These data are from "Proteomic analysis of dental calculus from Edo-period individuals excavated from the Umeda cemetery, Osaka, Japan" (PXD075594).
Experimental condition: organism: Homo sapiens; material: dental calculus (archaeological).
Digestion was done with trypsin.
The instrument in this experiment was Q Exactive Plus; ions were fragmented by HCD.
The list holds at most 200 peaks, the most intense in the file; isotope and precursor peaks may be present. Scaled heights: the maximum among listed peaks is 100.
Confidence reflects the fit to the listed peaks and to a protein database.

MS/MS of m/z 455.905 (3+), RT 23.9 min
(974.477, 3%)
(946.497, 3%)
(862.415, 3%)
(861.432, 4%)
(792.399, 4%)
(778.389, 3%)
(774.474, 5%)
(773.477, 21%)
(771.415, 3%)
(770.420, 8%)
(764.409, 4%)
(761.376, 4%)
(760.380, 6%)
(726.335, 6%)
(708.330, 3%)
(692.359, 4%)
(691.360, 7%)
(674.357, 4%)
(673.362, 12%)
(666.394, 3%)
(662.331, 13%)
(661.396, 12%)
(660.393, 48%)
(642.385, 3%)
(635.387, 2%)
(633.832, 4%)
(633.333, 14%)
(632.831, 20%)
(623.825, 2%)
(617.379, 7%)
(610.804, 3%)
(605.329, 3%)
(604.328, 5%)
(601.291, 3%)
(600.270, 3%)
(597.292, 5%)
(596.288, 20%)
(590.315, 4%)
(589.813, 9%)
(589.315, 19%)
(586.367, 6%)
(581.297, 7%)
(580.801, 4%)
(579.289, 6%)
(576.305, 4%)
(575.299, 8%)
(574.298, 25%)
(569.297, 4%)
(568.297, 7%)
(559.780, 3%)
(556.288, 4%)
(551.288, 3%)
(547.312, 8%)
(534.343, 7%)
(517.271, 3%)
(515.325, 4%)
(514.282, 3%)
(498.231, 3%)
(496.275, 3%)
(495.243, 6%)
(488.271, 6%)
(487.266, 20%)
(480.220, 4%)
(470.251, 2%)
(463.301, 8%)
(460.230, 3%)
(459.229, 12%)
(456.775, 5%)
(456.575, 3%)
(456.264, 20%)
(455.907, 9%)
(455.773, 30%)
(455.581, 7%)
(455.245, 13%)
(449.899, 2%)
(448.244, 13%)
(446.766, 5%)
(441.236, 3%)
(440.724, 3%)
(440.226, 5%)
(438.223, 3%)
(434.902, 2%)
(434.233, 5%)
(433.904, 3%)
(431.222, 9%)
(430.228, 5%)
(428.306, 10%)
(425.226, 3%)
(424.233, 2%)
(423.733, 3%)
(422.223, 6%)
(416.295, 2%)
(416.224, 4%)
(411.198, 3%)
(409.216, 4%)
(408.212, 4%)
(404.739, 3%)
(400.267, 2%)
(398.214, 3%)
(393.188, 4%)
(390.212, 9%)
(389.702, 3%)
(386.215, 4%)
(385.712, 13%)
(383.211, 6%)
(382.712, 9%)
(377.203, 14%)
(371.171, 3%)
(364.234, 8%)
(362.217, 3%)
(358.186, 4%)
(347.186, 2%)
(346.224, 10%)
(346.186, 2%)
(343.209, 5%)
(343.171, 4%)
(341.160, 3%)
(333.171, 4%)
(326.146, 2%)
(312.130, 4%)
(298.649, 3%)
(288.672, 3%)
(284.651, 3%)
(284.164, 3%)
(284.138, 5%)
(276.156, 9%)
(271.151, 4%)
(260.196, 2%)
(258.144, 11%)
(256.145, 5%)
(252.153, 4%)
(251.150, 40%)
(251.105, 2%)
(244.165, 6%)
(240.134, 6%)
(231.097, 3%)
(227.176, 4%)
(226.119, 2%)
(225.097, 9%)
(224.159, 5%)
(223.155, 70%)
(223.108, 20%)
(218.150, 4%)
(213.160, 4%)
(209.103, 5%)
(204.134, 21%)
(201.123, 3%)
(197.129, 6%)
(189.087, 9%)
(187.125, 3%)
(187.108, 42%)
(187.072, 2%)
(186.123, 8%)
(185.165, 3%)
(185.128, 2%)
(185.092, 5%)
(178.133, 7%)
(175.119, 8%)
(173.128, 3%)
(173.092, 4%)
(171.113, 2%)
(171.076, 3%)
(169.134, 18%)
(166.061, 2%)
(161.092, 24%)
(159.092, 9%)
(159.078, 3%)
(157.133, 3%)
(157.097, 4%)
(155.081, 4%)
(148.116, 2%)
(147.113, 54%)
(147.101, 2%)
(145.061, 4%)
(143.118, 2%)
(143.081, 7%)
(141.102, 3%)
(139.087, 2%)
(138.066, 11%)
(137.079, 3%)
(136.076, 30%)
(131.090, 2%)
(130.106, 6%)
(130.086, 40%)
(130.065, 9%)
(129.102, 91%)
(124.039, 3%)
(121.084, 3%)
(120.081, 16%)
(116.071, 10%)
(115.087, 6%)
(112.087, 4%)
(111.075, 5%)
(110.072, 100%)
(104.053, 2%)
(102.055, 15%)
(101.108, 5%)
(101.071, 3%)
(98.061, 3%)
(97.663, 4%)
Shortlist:
#1 TSGGRHPVSPWGK (confidence 99%)
Modifications: none
Calculated mass: 1364.6949 Da
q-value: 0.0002
Observed mass: 1364.693 Da
Fragment assignments: 110.072 is immonium H | 129.102 is y1-H2O | 147.113 is y1 | 187.108 is y2-NH3 | 130.086 is y1-NH3 | 574.298 is y5 | 161.092 is a2 | 204.134 is y2 | 596.288 is b6 | 632.831 is y12++ | 487.266 is y4 | 589.315 is y11++ | 633.333 is y12++ M+1 | 377.203 is y7-NH3++ | 448.244 is GRHP internal | 385.712 is y7++ | 459.229 is b5 | 673.362 is y6 | 589.813 is y11++ M+1 | 189.087 is b2 | 390.212 is y3 | 455.907 is precursor+++ | 159.092 is immonium W | 431.222 is b9-H2O++ | 770.420 is y7 | 575.299 is y5 M+1 | 186.123 is y2-H2O | 568.297 is a6 | 488.271 is y4 M+1 | 422.223 is y12+++ | 130.106 is y1-H2O M+1 | 597.292 is b6 M+1 | 111.075 is immonium H M+1 | 440.226 is b9++ | 101.108 is immonium K | 590.315 is y11++ M+2 | 580.801 is y11-NH3++ | 569.297 is a6 M+1 | 408.212 is GGRH internal | 556.288 is y5-H2O | 358.186 is SGGR internal | 576.305 is y5 M+2 | 112.087 is immonium R-NH3 | 386.215 is y7++ M+1 | 633.832 is y12++ M+2 | 861.432 is b9-H2O | 271.151 is GGR internal | 371.171 is SPW internal | 601.291 is b12-H2O++ | 171.076 is b2-H2O | 298.649 is b6++ | 341.160 is PWG internal | 440.724 is b9++ M+1 | 862.415 is b9-NH3 | 460.230 is b5 M+1 | 449.899 is precursor-H2O+++ | 131.090 is y1-NH3 M+1 | 148.116 is y1 M+1 | 623.825 is y12-H2O++